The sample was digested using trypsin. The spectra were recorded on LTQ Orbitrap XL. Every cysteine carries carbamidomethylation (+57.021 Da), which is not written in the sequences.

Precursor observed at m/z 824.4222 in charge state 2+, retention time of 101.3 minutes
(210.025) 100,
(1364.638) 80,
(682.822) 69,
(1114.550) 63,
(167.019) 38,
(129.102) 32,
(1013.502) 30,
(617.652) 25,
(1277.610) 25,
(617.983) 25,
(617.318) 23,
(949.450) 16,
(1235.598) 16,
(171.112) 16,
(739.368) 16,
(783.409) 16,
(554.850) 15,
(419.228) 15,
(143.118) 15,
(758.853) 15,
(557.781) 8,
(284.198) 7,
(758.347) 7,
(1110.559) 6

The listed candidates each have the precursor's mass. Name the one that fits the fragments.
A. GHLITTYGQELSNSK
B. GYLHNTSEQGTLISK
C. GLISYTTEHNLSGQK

C. b and y ions with a match: 0 for A, 0 for B and 11 for C.

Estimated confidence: very strong, 99%
Fragment matches: {"129.10": "y1-H2O", "143.12": "a2", "171.11": "b2", "284.20": "b3", "419.23": "y4", "557.78": "y10^2+", "682.82": "y12^2+", "739.37": "y13^2+", "783.41": "y7", "1013.50": "y9", "1114.55": "y10", "1277.61": "y11", "1364.64": "y12"}